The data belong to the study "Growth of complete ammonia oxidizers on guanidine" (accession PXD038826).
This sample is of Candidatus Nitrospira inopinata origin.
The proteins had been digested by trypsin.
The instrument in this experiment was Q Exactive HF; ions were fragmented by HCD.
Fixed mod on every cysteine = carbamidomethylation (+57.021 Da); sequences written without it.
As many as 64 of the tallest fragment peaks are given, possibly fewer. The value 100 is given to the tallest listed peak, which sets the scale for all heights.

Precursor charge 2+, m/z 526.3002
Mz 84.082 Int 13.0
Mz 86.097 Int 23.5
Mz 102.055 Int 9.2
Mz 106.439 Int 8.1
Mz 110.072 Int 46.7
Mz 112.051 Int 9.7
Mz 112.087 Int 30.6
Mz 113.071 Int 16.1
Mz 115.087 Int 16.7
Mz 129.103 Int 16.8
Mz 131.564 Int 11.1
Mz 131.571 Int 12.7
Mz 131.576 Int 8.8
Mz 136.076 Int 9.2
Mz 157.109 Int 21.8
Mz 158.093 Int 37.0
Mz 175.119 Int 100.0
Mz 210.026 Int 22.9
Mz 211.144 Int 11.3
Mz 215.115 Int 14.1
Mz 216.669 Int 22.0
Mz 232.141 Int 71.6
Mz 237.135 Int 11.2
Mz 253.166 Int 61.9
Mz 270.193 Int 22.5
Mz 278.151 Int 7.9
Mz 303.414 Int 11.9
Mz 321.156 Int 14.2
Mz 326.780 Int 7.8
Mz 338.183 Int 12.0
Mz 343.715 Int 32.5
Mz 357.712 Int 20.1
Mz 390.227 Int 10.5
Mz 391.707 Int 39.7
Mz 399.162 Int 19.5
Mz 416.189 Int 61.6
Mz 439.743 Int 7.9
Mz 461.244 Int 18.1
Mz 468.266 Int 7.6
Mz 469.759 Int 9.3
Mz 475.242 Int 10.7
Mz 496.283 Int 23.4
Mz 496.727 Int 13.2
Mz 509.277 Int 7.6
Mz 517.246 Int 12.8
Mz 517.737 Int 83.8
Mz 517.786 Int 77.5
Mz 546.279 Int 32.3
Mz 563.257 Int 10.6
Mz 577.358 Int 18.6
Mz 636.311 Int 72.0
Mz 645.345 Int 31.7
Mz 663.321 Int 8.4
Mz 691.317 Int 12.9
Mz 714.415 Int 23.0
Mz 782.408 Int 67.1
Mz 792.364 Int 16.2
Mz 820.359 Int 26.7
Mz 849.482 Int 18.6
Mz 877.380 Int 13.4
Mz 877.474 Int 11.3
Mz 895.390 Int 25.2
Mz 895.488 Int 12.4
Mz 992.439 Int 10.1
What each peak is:
86.097	imm L/I
110.072	imm H
112.087	imm R-NH3
136.076	imm Y
157.109	y1-H2O
158.093	y1-NH3
175.119	y1
237.135	int(HV)
253.166	b2-NH3
270.193	b2
321.156	y2-NH3
338.183	y2
357.712	b6++
390.227	b3-NH3
391.707	y6++
461.244	y7-NH3++
469.759	y7++
475.242	y3
517.786	prec-NH3++
546.279	y4
577.358	b5
645.345	y5
714.415	b6
782.408	y6
849.482	a7
877.474	b7
Interpretation: IRHVAHYR (confidence 99%)
Elemental formula: C47H74N18O10 | Matched intensity: 50% | Backbone bonds with an ion: 7 of 7 | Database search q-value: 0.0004 | Source protein: Glutamine--tRNA ligase (glnS, A0A0S4KQM0) | Residues: 197-204 | Species: Candidatus Nitrospira | Precursor neutral mass: 1050.586 Da | Order not shown by the fragments: none